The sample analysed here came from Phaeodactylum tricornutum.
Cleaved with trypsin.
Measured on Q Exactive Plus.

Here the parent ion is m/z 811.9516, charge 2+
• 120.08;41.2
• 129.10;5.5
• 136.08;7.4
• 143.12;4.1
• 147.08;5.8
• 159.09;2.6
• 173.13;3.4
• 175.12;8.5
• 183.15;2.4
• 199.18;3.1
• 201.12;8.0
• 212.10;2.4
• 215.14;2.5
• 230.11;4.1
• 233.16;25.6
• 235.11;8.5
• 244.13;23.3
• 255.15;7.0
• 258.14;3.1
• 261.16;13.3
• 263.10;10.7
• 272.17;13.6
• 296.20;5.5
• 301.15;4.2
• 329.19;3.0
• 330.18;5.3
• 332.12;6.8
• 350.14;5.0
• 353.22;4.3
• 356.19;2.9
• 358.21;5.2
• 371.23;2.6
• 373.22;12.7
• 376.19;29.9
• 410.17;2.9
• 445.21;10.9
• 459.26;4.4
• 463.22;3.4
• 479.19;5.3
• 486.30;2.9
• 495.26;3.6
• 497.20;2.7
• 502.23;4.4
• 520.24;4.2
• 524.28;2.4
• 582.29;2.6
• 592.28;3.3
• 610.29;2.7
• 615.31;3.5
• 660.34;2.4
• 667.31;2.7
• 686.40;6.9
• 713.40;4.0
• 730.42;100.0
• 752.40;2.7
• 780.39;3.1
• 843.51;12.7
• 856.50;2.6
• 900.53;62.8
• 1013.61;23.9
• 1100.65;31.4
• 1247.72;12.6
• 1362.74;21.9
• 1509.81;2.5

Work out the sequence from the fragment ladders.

Precursor at m/z 811.9516 and 2+, hence neutral mass 1621.889 Da.

y ions read from the C-terminal end; the starting point is water plus a proton (19.018):
y1 175.12: +156.10 = R
y2 272.17: +97.05 = P
y3 373.22: +101.05 = T
y4 486.30: +113.08 = L/I
y6 730.42: +244.12 = perhaps F + P, or L/I + M (order unknown)
y7 843.51: +113.09 = L/I
y8 900.53: +57.02 = G
y9 1013.61: +113.08 = L/I
y10 1100.65: +87.04 = S
y11 1247.72: +147.07 = F
y12 1362.74: +115.02 = D
y13 1509.81: +147.07 = F
Between the last y ion and the whole peptide (MH+): 113.09 = L/I

b ladder, starting at 1.007 for a proton, read from the N-terminus:
b2 261.16: +260.15 = perhaps F + L/I (order unknown)
b3 376.19: +115.03 = D
b5 610.29: +234.10 = perhaps A + Y, or F + S, or H + P (order unknown)
b7 780.39: +170.10 = perhaps A + V, or G + L/I (order unknown)

What the steps support is LFDFSLGL[244.12]LTPR; they leave the rest open. Mass does not tell L from I, so L stands for either.

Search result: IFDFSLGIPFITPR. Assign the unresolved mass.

244.12: PF, 244.121 by calculation
The whole peptide comes to 1621.887 Da, against 1621.889 measured.

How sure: 0.99
Explained peaks:
- 175.12: y1
- 272.17: y2
- 373.22: y3
- 486.30: y4
- 730.42: y6
- 843.51: y7
- 900.53: y8
- 1013.61: y9
- 1100.65: y10
- 1247.72: y11
- 1362.74: y12
- 1509.81: y13
- 261.16: b2
- 376.19: b3
- 610.29: b5
- 780.39: b7
- 255.15: y2-NH3
- 356.19: y3-NH3
- 713.40: y6-NH3
- 592.28: b5-H2O
- 233.16: a2
- 582.29: a5
- 752.40: a7
- 173.13: internal-SL-CO
- 201.12: internal-SL
- 215.14: internal-IT
- 235.11: internal-FS
- 258.14: internal-SLG
- 263.10: internal-FD
- 332.12: internal-DFS-H2O
- 350.14: internal-DFS
- 358.21: internal-IPF
- 371.23: internal-SLGI
- 459.26: internal-PFIT
- 463.22: internal-DFSL
- 497.20: internal-FDFS
- 120.08: imm. F